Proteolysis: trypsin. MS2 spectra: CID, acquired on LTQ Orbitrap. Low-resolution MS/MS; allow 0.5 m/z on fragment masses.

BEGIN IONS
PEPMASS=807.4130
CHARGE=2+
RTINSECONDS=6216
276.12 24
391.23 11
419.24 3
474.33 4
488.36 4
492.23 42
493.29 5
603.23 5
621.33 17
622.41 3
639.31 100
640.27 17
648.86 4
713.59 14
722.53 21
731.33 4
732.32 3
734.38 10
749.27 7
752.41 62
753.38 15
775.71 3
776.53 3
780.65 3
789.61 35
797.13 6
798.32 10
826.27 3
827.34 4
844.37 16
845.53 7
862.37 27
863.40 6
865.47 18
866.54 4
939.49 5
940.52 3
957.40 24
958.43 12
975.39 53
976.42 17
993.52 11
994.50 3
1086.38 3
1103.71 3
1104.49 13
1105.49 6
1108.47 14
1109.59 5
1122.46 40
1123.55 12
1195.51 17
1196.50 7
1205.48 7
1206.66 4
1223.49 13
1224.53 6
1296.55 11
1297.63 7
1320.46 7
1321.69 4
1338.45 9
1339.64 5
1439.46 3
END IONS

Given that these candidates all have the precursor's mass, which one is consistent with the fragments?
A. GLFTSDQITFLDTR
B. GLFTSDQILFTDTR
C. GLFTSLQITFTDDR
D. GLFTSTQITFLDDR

Option: B; peptide: GLFTSDQILFTDTR. Matching the b and y ions to the spectrum gives 17 for A, 21 for B, 7 for C and 7 for D.

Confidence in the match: 0.99
Peak annotations:
ion	m/z
y2	276.12
y3 or a4	391.23
b4	419.24
y4	492.23
y4 iso1	493.29
b6-18	603.23
b6	621.33
b6 iso1	622.41
y5	639.31
y5 iso1	640.27
y11^2	648.86
y12^2	722.53
b7-18	731.33
y6-18	734.38
b7	749.27
y6	752.41
y6 iso1	753.38
parent-18^2	798.32
b8-18	844.37
b8-18 iso1	845.53
b8	862.37
b8 iso1	863.40
y7	865.47
y7 iso1	866.54
b9-18	957.40
b9	975.39
y8	993.52
y8 iso1	994.50
b10-18	1104.49
y9	1108.47
y9 iso1	1109.59
b10	1122.46
b10 iso1	1123.55
y10	1195.51
y10 iso1	1196.50
b11-18	1205.48
b11	1223.49
b11 iso1	1224.53
y11	1296.55
y11 iso1	1297.63